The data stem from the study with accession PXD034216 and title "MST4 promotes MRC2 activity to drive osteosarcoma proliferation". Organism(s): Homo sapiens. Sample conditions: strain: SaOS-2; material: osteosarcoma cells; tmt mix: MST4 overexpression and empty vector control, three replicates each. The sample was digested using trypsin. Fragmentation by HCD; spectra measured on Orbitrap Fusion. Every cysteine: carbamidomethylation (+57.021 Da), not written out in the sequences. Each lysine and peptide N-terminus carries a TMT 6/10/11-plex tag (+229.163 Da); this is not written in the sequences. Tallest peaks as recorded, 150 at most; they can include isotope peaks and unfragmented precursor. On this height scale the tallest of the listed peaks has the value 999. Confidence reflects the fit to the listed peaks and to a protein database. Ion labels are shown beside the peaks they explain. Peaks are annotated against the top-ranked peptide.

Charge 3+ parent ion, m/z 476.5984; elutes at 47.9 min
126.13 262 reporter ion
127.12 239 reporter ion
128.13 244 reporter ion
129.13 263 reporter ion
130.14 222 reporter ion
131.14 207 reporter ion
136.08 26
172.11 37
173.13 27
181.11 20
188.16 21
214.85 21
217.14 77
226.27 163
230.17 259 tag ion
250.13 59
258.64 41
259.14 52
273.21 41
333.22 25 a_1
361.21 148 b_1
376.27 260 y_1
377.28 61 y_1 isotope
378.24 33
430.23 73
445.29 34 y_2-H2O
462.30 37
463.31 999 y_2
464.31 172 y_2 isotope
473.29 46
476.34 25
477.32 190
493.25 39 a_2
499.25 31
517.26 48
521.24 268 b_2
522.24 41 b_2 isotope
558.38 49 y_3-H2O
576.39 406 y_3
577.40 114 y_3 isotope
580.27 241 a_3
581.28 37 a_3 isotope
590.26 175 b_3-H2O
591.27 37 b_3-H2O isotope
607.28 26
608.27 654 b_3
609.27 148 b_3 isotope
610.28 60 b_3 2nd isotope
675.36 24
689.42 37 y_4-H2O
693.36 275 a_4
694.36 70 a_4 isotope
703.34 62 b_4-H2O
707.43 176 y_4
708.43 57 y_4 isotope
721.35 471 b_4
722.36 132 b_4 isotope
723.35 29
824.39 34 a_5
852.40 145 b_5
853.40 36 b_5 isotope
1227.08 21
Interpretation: MCSLMLSK 99%
Mods: only the fixed ones
Bond coverage: 7 of 7
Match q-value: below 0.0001
From protein: Eukaryotic translation initiation factor 4 gamma 2 (EIF4G2, P78344)
Residues: 281-288
Species: Homo sapiens
Measured neutral mass: 1426.773 Da
Residues whose order the peaks leave open: none